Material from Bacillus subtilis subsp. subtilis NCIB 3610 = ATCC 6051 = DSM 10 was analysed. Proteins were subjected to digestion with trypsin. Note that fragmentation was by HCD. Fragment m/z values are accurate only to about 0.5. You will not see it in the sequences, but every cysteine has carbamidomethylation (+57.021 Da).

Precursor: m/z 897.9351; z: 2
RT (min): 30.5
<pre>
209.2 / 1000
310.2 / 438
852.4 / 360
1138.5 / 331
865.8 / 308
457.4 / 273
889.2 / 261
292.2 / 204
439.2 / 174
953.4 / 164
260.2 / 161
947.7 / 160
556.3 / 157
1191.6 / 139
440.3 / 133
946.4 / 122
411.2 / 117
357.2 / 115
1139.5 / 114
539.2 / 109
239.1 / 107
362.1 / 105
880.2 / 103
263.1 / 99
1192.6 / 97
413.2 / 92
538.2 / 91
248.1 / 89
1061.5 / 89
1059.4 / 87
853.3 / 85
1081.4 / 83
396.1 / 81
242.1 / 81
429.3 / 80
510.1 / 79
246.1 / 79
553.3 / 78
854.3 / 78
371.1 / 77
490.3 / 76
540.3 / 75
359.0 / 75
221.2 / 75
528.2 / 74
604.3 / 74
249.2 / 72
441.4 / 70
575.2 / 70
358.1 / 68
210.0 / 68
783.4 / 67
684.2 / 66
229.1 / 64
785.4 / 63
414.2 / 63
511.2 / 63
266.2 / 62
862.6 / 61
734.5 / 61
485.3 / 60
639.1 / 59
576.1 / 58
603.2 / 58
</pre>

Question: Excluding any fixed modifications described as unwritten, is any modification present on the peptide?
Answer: No modifications to list.

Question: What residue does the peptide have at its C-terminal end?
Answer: That is arginine (R).

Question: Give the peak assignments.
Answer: y4 = 553.3 | y5 +M = 684.2 | y7 +PA = 852.4 | y8 +T = 953.4 | y9 +Q = 1081.4 | y10 +G = 1138.5 | y15++ = 862.6 | b2 +AH = 209.2 | b3 +T = 310.2 | b4 +F = 457.4 | b5 +V = 556.3 | b3-H2O = 292.2 | b4-H2O = 439.2 | b5-H2O = 538.2 | a4 = 429.3 | a5 = 528.2 | precursor-H2O++ = 889.2 | y7 isotope = 853.3 | y10 isotope = 1139.5

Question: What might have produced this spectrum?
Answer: AHTFVTGQTPAMTYNR - confident, 99%

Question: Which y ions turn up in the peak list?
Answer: y4, y5, y7, y8, y9, y10 and y15.